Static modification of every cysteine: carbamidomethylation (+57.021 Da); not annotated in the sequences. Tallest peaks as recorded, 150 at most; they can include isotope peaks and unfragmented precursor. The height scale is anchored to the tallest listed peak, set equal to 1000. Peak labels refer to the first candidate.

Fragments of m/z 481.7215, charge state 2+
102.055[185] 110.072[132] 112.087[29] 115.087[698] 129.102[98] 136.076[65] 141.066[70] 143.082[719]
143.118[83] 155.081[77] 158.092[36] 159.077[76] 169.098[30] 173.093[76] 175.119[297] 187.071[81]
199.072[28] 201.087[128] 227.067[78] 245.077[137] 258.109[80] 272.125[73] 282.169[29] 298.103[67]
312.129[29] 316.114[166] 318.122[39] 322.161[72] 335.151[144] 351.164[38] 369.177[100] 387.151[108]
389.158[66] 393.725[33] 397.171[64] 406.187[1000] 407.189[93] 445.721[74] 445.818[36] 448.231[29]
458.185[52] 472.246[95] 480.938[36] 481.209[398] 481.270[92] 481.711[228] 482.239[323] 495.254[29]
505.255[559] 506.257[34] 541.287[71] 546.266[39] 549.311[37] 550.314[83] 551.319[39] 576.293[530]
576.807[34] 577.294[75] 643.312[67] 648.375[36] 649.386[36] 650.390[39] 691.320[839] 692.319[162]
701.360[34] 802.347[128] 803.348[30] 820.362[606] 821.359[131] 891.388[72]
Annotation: 102.055 immonium E, 112.087 immonium R-NH3, 115.087 a2, 143.082 b2, 158.092 y1-NH3, 159.077 internal DA-CO, 173.093 internal AE-CO, 175.119 y1, 187.071 internal DA, 201.087 internal AE, 227.067 internal ED-H2O, 245.077 internal ED, 272.125 b3, 298.103 internal AED-H2O, 316.114 internal AED, 318.122 y2-NH3, 335.151 y2, 387.151 b4, 389.158 y3-NH3, 406.187 y3, 407.189 y3 iso1, 458.185 b5, 505.255 y4, 506.257 y4 iso1, 576.293 y5, 577.294 y5 iso1, 691.320 y6, 692.319 y6 iso1, 802.347 y7-H2O, 803.348 y7-H2O iso1, 820.362 y7, 821.359 y7 iso1
Proposed sequence: AAEDAVACR (99%)
Mods: only the fixed ones | Monoisotopic mass: 961.4287 Da | Error: -0.3 ppm | Bond coverage: 7 of 8 | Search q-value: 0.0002 | Observed mass: 961.428 Da

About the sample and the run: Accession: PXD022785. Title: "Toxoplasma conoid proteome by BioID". The specimen is from Toxoplasma gondii RH. Sample conditions: strain: RH Δku80 TATi; material: tachyzoites; treatment: biotin; dose: 150 µM; time: 24 h; medium: ED1 medium in human foreskin fibroblasts; extract: streptavidin pulldown. The digesting enzyme was trypsin. For these measurements the instrument was Q Exactive.